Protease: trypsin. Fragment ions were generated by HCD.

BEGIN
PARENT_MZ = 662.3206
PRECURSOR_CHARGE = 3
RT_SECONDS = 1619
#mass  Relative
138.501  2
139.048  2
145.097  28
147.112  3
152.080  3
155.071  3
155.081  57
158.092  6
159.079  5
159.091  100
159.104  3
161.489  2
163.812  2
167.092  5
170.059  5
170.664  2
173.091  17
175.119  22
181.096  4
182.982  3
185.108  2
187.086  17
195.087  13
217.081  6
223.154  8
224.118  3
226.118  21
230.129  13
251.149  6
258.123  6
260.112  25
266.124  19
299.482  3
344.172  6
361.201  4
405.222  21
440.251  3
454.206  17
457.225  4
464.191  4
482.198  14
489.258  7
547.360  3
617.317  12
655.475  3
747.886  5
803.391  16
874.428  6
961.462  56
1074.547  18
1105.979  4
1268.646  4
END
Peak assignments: nothing assigned
Putative peptide: unassigned